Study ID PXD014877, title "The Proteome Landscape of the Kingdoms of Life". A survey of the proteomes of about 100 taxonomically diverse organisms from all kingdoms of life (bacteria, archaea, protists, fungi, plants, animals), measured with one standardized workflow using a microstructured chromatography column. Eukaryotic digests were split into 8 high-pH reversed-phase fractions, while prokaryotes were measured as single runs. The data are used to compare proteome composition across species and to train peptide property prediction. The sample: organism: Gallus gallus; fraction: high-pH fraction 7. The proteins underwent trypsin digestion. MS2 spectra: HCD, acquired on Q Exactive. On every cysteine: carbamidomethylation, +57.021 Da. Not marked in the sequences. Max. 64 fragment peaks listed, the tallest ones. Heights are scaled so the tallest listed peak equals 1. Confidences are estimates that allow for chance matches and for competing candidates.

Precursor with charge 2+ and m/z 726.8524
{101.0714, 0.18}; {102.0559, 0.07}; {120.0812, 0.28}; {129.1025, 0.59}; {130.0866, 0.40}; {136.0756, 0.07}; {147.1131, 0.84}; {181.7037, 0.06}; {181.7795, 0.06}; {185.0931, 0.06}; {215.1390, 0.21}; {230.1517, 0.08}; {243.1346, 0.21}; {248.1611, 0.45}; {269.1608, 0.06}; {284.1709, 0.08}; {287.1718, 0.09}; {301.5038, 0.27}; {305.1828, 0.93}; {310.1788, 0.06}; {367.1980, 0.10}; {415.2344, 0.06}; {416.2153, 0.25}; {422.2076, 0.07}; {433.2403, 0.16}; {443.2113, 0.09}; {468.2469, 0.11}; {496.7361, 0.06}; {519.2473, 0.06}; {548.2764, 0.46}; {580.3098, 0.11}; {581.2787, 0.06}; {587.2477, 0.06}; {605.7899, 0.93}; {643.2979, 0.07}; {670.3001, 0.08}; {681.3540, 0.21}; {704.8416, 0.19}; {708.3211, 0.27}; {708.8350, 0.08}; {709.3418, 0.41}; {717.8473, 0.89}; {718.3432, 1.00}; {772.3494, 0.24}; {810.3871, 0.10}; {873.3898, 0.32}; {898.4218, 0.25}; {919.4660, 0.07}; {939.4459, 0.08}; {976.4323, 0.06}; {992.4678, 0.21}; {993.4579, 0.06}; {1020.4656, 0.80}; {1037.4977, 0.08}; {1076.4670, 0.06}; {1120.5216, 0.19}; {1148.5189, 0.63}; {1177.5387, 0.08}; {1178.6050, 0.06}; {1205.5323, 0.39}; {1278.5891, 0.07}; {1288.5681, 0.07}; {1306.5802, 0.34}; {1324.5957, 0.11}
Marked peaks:
ion	m/z
y1	147.11
y2	248.16
y3	305.18
y4	433.24
y5	580.31
y6	681.35
y8	939.45
y9^2+	548.28
y10^2+	605.79
b2	243.13
b5	643.30
b6	772.35
b7	873.39
b8	1020.47
b9	1148.52
b10	1205.53
b11	1306.58
y1-H2O	129.10
y1-NH3	130.09
y2-H2O	230.15
y3-H2O	287.17
y4-H2O	415.23
y4-NH3	416.22
b11-H2O	1288.57
a2	215.14
a8	992.47
a9	1120.52
precursor-H2O^2+	717.85
precursor-NH3^2+	718.34
imm. Q	101.07
imm. E	102.06
imm. F	120.08
Call: LEDREETFQGTK
Certainty: 0.99
PTMs: none
Molecular formula: C61H97N17O24
Calculated monoisotopic mass: 1451.6892 Da
Precursor mass error: +0.7 ppm
Share of listed intensity explained: 78%
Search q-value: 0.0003